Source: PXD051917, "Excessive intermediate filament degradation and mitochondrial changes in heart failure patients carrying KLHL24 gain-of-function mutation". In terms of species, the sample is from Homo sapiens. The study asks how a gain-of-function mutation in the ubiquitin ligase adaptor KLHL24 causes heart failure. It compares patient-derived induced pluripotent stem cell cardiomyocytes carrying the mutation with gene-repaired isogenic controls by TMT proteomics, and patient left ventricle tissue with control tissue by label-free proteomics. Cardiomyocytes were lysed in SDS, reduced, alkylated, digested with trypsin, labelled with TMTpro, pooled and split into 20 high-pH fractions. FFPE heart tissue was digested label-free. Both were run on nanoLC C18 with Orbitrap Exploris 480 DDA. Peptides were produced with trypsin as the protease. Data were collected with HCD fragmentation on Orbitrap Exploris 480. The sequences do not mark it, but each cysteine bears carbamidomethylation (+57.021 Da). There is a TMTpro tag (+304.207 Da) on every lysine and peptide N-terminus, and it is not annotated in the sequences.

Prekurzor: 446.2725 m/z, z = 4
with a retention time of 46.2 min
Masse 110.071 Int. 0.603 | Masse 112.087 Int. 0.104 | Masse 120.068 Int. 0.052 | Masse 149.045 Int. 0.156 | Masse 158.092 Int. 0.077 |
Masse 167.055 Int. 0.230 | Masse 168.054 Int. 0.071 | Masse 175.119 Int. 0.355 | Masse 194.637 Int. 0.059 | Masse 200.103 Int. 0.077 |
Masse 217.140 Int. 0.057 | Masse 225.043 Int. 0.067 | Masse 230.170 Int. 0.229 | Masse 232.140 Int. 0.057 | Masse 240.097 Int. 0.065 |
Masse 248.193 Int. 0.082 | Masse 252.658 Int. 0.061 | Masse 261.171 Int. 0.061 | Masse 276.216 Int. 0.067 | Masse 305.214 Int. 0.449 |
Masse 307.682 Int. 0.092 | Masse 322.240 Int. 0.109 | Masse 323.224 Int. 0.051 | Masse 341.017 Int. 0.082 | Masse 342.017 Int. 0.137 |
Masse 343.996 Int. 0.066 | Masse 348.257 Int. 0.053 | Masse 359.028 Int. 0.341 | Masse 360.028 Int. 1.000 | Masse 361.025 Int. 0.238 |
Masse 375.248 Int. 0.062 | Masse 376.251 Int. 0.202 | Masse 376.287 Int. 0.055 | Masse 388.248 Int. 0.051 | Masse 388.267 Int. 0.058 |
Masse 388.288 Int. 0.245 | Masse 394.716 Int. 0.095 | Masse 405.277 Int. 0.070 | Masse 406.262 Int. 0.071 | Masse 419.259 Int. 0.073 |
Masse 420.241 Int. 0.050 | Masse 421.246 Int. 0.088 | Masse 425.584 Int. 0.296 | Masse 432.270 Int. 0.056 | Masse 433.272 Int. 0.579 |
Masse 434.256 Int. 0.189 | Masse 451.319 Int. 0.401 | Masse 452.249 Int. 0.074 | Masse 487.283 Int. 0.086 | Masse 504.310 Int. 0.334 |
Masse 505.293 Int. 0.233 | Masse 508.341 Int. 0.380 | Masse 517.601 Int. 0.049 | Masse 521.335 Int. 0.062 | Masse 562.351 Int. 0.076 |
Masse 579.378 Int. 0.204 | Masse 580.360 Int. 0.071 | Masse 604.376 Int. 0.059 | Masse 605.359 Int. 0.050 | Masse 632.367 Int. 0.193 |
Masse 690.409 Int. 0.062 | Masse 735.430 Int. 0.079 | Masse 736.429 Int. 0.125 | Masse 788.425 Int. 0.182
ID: EAHKQEK
Estimated confidence: 95%
Competing matches: none
Modifications: only the fixed ones
Theoretical neutral mass: 1781.0617 Da
Explained intensity: 22%
Cleavages seen: 4 of 6
Taxon: Homo sapiens
Order not fixed by the main ion series: H3-Q5
Ion assignments:
Masse 110.071 Int. 0.603 = H immonium | Masse 112.087 Int. 0.104 = unassigned | Masse 120.068 Int. 0.052 = unassigned | Masse 149.045 Int. 0.156 = unassigned | Masse 158.092 Int. 0.077 = unassigned |
Masse 167.055 Int. 0.230 = unassigned | Masse 168.054 Int. 0.071 = unassigned | Masse 175.119 Int. 0.355 = unassigned | Masse 194.637 Int. 0.059 = unassigned | Masse 200.103 Int. 0.077 = unassigned |
Masse 217.140 Int. 0.057 = unassigned | Masse 225.043 Int. 0.067 = unassigned | Masse 230.170 Int. 0.229 = unassigned | Masse 232.140 Int. 0.057 = unassigned | Masse 240.097 Int. 0.065 = unassigned |
Masse 248.193 Int. 0.082 = unassigned | Masse 252.658 Int. 0.061 = unassigned | Masse 261.171 Int. 0.061 = unassigned | Masse 276.216 Int. 0.067 = unassigned | Masse 305.214 Int. 0.449 = whole tag |
Masse 307.682 Int. 0.092 = unassigned | Masse 322.240 Int. 0.109 = unassigned | Masse 323.224 Int. 0.051 = unassigned | Masse 341.017 Int. 0.082 = unassigned | Masse 342.017 Int. 0.137 = unassigned |
Masse 343.996 Int. 0.066 = unassigned | Masse 348.257 Int. 0.053 = unassigned | Masse 359.028 Int. 0.341 = unassigned | Masse 360.028 Int. 1.000 = unassigned | Masse 361.025 Int. 0.238 = unassigned |
Masse 375.248 Int. 0.062 = unassigned | Masse 376.251 Int. 0.202 = unassigned | Masse 376.287 Int. 0.055 = unassigned | Masse 388.248 Int. 0.051 = unassigned | Masse 388.267 Int. 0.058 = unassigned |
Masse 388.288 Int. 0.245 = unassigned | Masse 394.716 Int. 0.095 = unassigned | Masse 405.277 Int. 0.070 = unassigned | Masse 406.262 Int. 0.071 = a1 | Masse 419.259 Int. 0.073 = unassigned |
Masse 420.241 Int. 0.050 = unassigned | Masse 421.246 Int. 0.088 = unassigned | Masse 425.584 Int. 0.296 = unassigned | Masse 432.270 Int. 0.056 = unassigned | Masse 433.272 Int. 0.579 = unassigned |
Masse 434.256 Int. 0.189 = b1 | Masse 451.319 Int. 0.401 = y1 | Masse 452.249 Int. 0.074 = unassigned | Masse 487.283 Int. 0.086 = b2-H2O | Masse 504.310 Int. 0.334 = unassigned |
Masse 505.293 Int. 0.233 = b2 | Masse 508.341 Int. 0.380 = unassigned | Masse 517.601 Int. 0.049 = unassigned | Masse 521.335 Int. 0.062 = unassigned | Masse 562.351 Int. 0.076 = y2-H2O |
Masse 579.378 Int. 0.204 = unassigned | Masse 580.360 Int. 0.071 = y2 | Masse 604.376 Int. 0.059 = unassigned | Masse 605.359 Int. 0.050 = unassigned | Masse 632.367 Int. 0.193 = unassigned |
Masse 690.409 Int. 0.062 = y3-H2O | Masse 735.430 Int. 0.079 = unassigned | Masse 736.429 Int. 0.125 = unassigned | Masse 788.425 Int. 0.182 = unassigned